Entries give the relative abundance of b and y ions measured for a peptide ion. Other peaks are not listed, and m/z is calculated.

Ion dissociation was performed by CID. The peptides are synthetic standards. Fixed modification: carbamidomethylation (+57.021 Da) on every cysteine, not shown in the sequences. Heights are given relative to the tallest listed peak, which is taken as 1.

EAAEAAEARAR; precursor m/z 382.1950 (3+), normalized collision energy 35
- 372.709;1.00 y7++
- 337.191;0.36 y6++
- 437.230;0.27 y8++
- 201.087;0.20 b2
- 301.672;0.15 y5++
- 472.749;0.12 y9++
- 473.294;0.05 y4
- 237.151;0.05 y4++
- 272.124;0.03 b3
- 508.268;0.01 y10++
- 246.156;0.01 y2
- 401.167;0.01 b4
- 450.215;0.01 b9++
- 175.119;0.01 y1
- 672.284;0.01 b7
- 673.374;0.01 y6
- 744.411;0.01 y7
- 543.241;0.01 b6

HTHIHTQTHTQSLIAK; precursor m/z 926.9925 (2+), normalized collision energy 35
- 853.940;1.00 b15++
- 807.939;1.00 y14++
- 818.421;0.84 b14++
- 1364.728;0.47 y12
- 761.879;0.46 b13++
- 1227.669;0.25 y11
- 998.563;0.17 y9
- 1477.812;0.17 y13
- 858.463;0.16 y15++
- 897.515;0.15 y8
- 1126.621;0.15 y10
- 855.422;0.15 b7
- 760.456;0.14 y7
- 626.316;0.12 b5
- 489.257;0.12 b4
- 727.363;0.11 b6
- 661.821;0.09 b11++
- 531.350;0.09 y5
- 1093.529;0.08 b9
- 331.234;0.08 y3
- 739.410;0.08 y13++
- 682.868;0.07 y12++
- 1614.871;0.06 y14
- 1522.751;0.05 b13
- 956.470;0.05 b8
- 1194.576;0.04 b10
- 659.409;0.03 y6
- 376.173;0.03 b3
- 1322.635;0.02 b11
- 563.814;0.02 y10++
- 1635.835;0.02 b14
- 444.318;0.02 y4
- 1715.919;0.01 y15
- 614.338;0.01 y11++

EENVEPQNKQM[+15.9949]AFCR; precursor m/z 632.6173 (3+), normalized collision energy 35
- 648.303;1.00 y10++
- 712.824;0.48 y11++
- 819.380;0.11 y13++
- 553.255;0.07 y4
- 762.358;0.07 y12++
- 601.246;0.07 b5
- 535.747;0.05 y8++
- 700.291;0.04 y5
- 482.218;0.03 y3
- 598.781;0.03 b10++
- 672.298;0.03 b11++
- 472.204;0.03 b4
- 599.776;0.02 y9++
- 478.726;0.02 y7++
- 534.751;0.02 b9++
- 828.349;0.02 y6
- 350.649;0.01 y5++
- 707.817;0.01 b12++
- 259.092;0.01 b2
- 335.150;0.01 y2
- 414.678;0.01 y6++
- 826.358;0.01 b7
- 373.135;0.01 b3
- 861.367;0.01 b14++
- 781.351;0.01 b13++
- 940.401;0.01 b8
- 1068.496;0.01 b9
- 956.444;0.01 y7
- 277.131;0.01 y4++
- 1070.487;0.01 y8
- 1196.554;0.01 b10

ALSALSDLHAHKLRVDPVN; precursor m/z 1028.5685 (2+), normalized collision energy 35
- 864.481;1.00 b16++
- 962.542;0.21 b18++
- 979.521;0.11 b10
- 908.484;0.07 b9
- 1077.616;0.07 y9
- 1116.580;0.06 b11
- 1148.653;0.06 y10
- 1727.955;0.06 b16
- 1398.796;0.05 y12
- 1285.712;0.05 y11
- 940.557;0.05 y8
- 806.968;0.04 b15++
- 699.378;0.04 y6
- 699.902;0.04 y12++
- 1244.675;0.04 b12
- 812.462;0.04 y7
- 757.415;0.04 y13++
- 757.434;0.04 b14++
- 658.341;0.03 b7
- 936.508;0.02 y17++
- 456.282;0.02 b5
- 857.473;0.02 y15++
- 771.425;0.01 b8
- 1513.823;0.01 y13
- 1513.860;0.01 b14
- 1600.855;0.01 y14
- 892.992;0.01 y16++
- 329.182;0.01 y3
- 800.931;0.01 y14++
- 1612.928;0.01 b15
- 1357.759;0.01 b13
- 343.198;0.01 b4
- 543.277;0.01 y5
- 543.314;0.01 b6
- 444.209;0.01 y4
- 643.360;0.01 y11++
- 993.050;0.01 y18++
- 679.383;0.01 b13++
- 1713.939;0.01 y15
- 574.830;0.01 y10++
- 539.312;0.01 y9++
- 490.264;0.01 b10++

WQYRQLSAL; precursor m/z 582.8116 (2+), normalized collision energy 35
- 850.478;1.00 y7
- 517.264;0.85 b8++
- 875.452;0.63 b6
- 962.484;0.41 b7
- 315.145;0.34 b2
- 481.746;0.31 b7++
- 687.415;0.18 y6
- 203.139;0.16 y2
- 1033.521;0.15 b8
- 290.171;0.14 y3
- 762.368;0.12 b5
- 634.310;0.11 b4
- 438.230;0.11 b6++
- 478.208;0.07 b3
- 381.688;0.07 b5++
- 978.537;0.06 y8
- 531.314;0.05 y5
- 403.255;0.05 y4
- 489.772;0.02 y8++
- 317.658;0.01 b4++
- 344.211;0.01 y6++

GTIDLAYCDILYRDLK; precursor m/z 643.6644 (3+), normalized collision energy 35
- 829.416;1.00 y13++
- 715.361;0.75 y11++
- 885.958;0.68 y14++
- 679.842;0.44 y10++
- 771.903;0.37 y12++
- 500.271;0.16 b5
- 835.398;0.12 b14++
- 260.197;0.09 y2
- 571.309;0.09 b6
- 387.187;0.08 b4
- 598.311;0.06 y9++
- 460.782;0.03 y7++
- 518.295;0.02 y8++
- 272.160;0.02 b3
- 734.372;0.02 b7
- 936.482;0.01 y15++
- 404.240;0.01 y6++
- 531.325;0.01 y4
- 1398.661;0.01 b12
- 777.885;0.01 b13++
- 920.556;0.01 y7
- 807.472;0.01 y6
- 694.388;0.01 y5
- 891.940;0.01 b15++
- 894.403;0.01 b8
- 1009.430;0.01 b9
- 1122.514;0.01 b10
- 347.698;0.01 y5++
- 375.224;0.01 y3
- 1235.598;0.01 b11
- 1035.583;0.01 y8
- 266.166;0.01 y4++
- 1195.614;0.01 y9
- 1358.677;0.01 y10
- 188.116;0.01 y3++
- 1669.789;0.01 b14

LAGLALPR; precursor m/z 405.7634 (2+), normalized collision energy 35
- 456.293;1.00 y4
- 626.398;0.97 y6
- 355.234;0.45 b4
- 385.256;0.37 y3
- 185.128;0.31 b2
- 426.271;0.22 b5
- 272.172;0.15 y2
- 242.150;0.12 b3
- 539.355;0.11 b6
- 697.436;0.08 y7
- 313.703;0.07 y6++
- 569.377;0.06 y5
- 349.221;0.01 y7++
- 636.408;0.01 b7
- 175.119;0.01 y1
- 285.192;0.01 y5++
- 228.650;0.01 y4++

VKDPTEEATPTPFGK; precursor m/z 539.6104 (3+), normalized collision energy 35
- 646.356;1.00 y6
- 486.238;0.84 b9++
- 323.682;0.35 y6++
- 435.714;0.24 b8++
- 747.404;0.17 y7
- 695.330;0.14 y13++
- 374.205;0.13 y7++
- 971.468;0.11 b9
- 448.255;0.10 y4
- 228.171;0.10 b2
- 400.195;0.10 b7++
- 870.420;0.09 b8
- 534.764;0.07 b10++
- 343.198;0.06 b3
- 799.383;0.06 b7
- 670.341;0.05 b6
- 707.348;0.04 b13++
- 585.288;0.04 b11++
- 818.441;0.03 y8
- 549.303;0.03 y5
- 735.859;0.03 b14++
- 474.245;0.02 y9++
- 759.378;0.02 y14++
- 351.203;0.02 y3
- 335.674;0.01 b6++
- 637.817;0.01 y12++
- 409.724;0.01 y8++
- 204.134;0.01 y2
- 440.250;0.01 b4
- 589.290;0.01 y11++
- 947.483;0.01 y9
- 633.814;0.01 b12++
- 541.298;0.01 b5
- 275.155;0.01 y5++
- 271.153;0.01 b5++
- 1076.526;0.01 y10
- 1169.568;0.01 b11
- 220.629;0.01 b4++
- 147.113;0.01 y1
- 172.102;0.01 b3++

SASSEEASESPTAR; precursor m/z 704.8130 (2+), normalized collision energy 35
- 531.289;1.00 y5
- 444.257;0.70 y4
- 747.363;0.63 y7
- 947.443;0.43 y9
- 818.400;0.38 y8
- 878.337;0.31 b9
- 660.331;0.29 y6
- 965.369;0.27 b10
- 662.263;0.21 b7
- 749.295;0.12 b8
- 591.226;0.11 b6
- 661.297;0.09 y13++
- 1076.485;0.06 y10
- 1163.470;0.06 b12
- 1163.517;0.06 y11
- 462.183;0.05 b5
- 582.262;0.03 y11++
- 1234.507;0.03 b13
- 246.108;0.03 b3
- 246.156;0.03 y2
- 347.204;0.02 y3
- 1250.550;0.02 y12
- 333.140;0.01 b4
- 1062.422;0.01 b11
- 474.225;0.01 y9++

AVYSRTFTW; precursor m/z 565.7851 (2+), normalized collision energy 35
- 480.732;1.00 y7++
- 926.473;0.84 b8
- 960.457;0.79 y7
- 825.425;0.63 b7
- 306.145;0.48 y2
- 205.097;0.35 y1
- 797.394;0.25 y6
- 577.309;0.17 b5
- 678.357;0.16 b6
- 453.213;0.12 y3
- 554.261;0.10 y4
- 710.362;0.09 y5
- 463.740;0.08 b8++
- 171.113;0.08 b2
- 334.176;0.07 b3
- 289.158;0.04 b5++
- 530.267;0.04 y8++
- 421.208;0.04 b4
- 399.201;0.01 y6++
- 1059.526;0.01 y8